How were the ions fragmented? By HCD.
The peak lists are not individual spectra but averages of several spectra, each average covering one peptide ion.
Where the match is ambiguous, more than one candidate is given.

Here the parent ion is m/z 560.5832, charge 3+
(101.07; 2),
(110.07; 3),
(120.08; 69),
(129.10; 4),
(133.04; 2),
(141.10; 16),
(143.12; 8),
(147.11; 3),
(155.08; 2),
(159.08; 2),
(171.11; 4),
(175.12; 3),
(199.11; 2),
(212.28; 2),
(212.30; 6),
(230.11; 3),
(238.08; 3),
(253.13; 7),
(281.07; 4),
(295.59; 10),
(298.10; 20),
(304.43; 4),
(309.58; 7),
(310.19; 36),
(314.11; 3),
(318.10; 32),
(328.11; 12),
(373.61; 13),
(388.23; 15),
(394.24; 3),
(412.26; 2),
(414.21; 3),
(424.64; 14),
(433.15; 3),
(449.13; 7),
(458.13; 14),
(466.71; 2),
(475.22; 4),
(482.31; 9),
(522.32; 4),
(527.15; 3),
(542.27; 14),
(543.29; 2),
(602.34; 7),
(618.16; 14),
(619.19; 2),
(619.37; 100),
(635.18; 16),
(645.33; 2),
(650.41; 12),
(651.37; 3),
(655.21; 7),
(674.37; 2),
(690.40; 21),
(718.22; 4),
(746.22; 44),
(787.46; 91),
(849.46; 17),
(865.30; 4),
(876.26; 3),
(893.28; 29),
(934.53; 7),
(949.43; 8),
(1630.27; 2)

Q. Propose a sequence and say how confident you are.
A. C[Carbamidomethyl]HC[Carbamidomethyl]C[Carbamidomethyl]QFPAPLRPH
Est. probability: 99%

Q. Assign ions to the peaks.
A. 101.07 (Imm-Q), 110.07 (Imm-H), 120.08 (Imm-F), 133.04 (a1), 253.13 (y2), 298.10 (b2), 309.58 (b4²⁺), 310.19 (y5²⁺), 373.61 (b5²⁺), 394.24 (y7²⁺), 449.13 (int. C[Carbamidomethyl]C[Carbamidomethyl]Q), 458.13 (b3), 522.32 (y4), 602.34 (y5-NH3), 618.16 (b4), 619.37 (y5), 690.40 (y6), 718.22 (a5), 746.22 (b5), 787.46 (y7), 865.30 (a6), 876.26 (b6-NH3), 893.28 (b6), 934.53 (y8)

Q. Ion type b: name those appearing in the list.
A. b2, b3, b4, b5 and b6.